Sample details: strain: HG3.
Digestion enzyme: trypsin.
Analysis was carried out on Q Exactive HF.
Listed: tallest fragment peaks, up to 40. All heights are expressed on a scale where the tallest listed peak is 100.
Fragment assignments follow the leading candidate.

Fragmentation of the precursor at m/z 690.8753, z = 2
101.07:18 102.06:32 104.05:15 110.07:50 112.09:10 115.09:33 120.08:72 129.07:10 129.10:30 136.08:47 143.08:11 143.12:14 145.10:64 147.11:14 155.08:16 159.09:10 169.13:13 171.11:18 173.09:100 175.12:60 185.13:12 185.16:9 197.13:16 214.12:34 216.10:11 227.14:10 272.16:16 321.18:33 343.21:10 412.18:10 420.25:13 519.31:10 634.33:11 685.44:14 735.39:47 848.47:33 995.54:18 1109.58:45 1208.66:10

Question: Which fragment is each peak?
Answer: y1 +K (147.11), y3 +SS (321.18), y4 +V (420.25), y5 +V (519.31), y6 +N[+0.9840] (634.33), y7 +T (735.39), y8 +L (848.47), y9 +F (995.54), y10 +N (1109.58), y11 +V (1208.66), b2 +TA (173.09), b3 +V (272.16), y1-H2O (129.10), b2-H2O (155.08), a2 (145.10), internal AV-CO (143.12), internal AV (171.11), internal VN (214.12), immonium F (120.08)

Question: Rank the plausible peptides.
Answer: TAVNFLTN[+0.9840]VVSSK
Est. probability: 98%
Close rivals: none close

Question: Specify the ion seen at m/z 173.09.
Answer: The ion b2 accounts for m/z 173.09: the first 2 residues (TA), charge 1+.

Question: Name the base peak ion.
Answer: m/z: 173.09 | Ion: b2 | Description: the first 2 residues (TA), charge 1+

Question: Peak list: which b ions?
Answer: b2 and b3.

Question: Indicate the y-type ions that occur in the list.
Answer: y1, y3, y4, y5, y6, y7, y8, y9, y10 and y11.